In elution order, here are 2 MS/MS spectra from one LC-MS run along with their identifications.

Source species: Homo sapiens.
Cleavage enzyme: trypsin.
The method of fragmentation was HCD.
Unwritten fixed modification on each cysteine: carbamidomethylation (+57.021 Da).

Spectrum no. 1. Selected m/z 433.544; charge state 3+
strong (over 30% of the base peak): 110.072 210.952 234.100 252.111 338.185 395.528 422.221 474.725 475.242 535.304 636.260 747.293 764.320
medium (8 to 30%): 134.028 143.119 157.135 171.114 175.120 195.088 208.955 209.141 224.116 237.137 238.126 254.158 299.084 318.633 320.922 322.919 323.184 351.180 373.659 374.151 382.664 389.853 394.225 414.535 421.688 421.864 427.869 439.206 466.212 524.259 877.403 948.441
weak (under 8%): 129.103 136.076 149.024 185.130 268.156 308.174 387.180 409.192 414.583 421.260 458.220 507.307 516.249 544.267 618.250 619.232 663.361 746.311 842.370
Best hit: GGHVALQ(deam)CHYR, probability 0.99
Ion assignments:
- imm. H, 110.072
- imm. Y, 136.076
- internal VA-CO, 143.119
- internal AL-CO, 157.135
- internal VA, 171.114
- y1, 175.120
- internal AL, 185.130
- internal GH, 195.088
- internal HV-CO, 209.141
- a3, 224.116
- b3-H2O, 234.100
- internal HV, 237.137
- y3²⁺, 238.126
- b3, 252.111
- b6²⁺, 268.156
- internal HVA, 308.174
- a4, 323.184
- y2, 338.185
- b4, 351.180
- y5-NH3²⁺, 374.151
- y5²⁺, 382.664
- a5, 394.225
- y9³⁺, 395.528
- y10³⁺, 414.535
- internal HVAL, 421.260
- b5, 422.221
- precursor-NH3³⁺, 427.869
- y6²⁺, 439.206
- y3-NH3, 458.220
- y7-NH3²⁺, 466.212
- y7²⁺, 474.725
- y3, 475.242
- a6, 507.307
- y8²⁺, 524.259
- b6, 535.304
- y4-NH3, 618.250
- y5-NH3, 747.293
- y5, 764.320
- y6, 877.403
- y7, 948.441

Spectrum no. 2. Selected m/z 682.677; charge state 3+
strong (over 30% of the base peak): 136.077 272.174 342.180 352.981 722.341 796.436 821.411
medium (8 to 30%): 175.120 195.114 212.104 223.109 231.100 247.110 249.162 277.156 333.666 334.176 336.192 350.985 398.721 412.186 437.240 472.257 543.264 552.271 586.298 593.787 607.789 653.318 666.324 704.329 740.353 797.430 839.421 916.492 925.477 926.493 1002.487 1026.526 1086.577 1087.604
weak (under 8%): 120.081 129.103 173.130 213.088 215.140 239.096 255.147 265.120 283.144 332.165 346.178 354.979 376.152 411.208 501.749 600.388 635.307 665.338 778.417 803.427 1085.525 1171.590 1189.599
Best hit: (ac)-TPLTDTSVYTELPNAEPR, probability 0.99
Ion assignments:
- imm. Y, 136.077
- y1, 175.120
- internal PN, 212.104
- internal TE-H2O, 213.088
- internal LT, 215.140
- b2-H2O, 223.109
- internal TE, 231.100
- internal YT-H2O, 247.110
- y2-NH3, 255.147
- internal YT, 265.120
- y2, 272.174
- internal PNA, 283.144
- y6-NH3²⁺, 333.666
- b3-H2O, 336.192
- y6²⁺, 342.180
- y7²⁺, 398.721
- internal PNAE, 412.186
- b4-H2O, 437.240
- y4, 472.257
- b5-H2O, 552.271
- y5, 586.298
- b6-H2O, 653.318
- y6-H2O, 665.338
- y6-NH3, 666.324
- b7-H2O, 740.353
- y7-H2O, 778.417
- y7, 796.436
- b8-H2O, 839.421
- y8, 925.477
- b9-H2O, 1002.487
- y9, 1026.526
- y10-H2O, 1171.590
- y10, 1189.599